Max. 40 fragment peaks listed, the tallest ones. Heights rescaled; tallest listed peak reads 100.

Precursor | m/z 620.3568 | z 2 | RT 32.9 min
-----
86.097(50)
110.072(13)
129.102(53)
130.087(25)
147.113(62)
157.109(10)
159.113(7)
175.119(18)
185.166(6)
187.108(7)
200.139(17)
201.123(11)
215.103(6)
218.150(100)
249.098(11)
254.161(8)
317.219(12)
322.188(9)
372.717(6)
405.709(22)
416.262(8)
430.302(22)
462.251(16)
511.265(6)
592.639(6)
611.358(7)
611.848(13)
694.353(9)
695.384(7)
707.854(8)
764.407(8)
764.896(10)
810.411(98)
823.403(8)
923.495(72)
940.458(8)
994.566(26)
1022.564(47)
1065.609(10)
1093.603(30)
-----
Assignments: 147.113 y1 | 218.150 y2 | 317.219 y3 | 430.302 y4 | 254.161 b2 | 511.265 b4 | 695.384 b6 | 810.411 b7 | 405.709 b7++ | 923.495 b8 | 462.251 b8++ | 1022.564 b9 | 1093.603 b10 | 129.102 y1-H2O | 130.087 y1-NH3 | 200.139 y2-H2O | 201.123 y2-NH3 | 994.566 a9 | 1065.609 a10 | 611.358 p-H2O++ | 611.848 p-NH3++ | 86.097 imm L/I
Rank 1: RPEQLADLVAK
ID confidence: 99%
Next best: none
Elemental formula: C54H94N16O17
Calculated monoisotopic mass: 1238.6983 Da
Explained intensity: 82%
Backbone bonds with an ion: 7 of 10
From protein: Putatine short chain dehydrogenase/reductase (FRAAL5375, Q0REU7)
Residues: 52-62
Species: Frankia alni

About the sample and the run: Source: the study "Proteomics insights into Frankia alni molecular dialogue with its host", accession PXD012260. The sample was sourced from Frankia alni ACN14a. Enzyme: trypsin. Spectra were acquired on Q Exactive.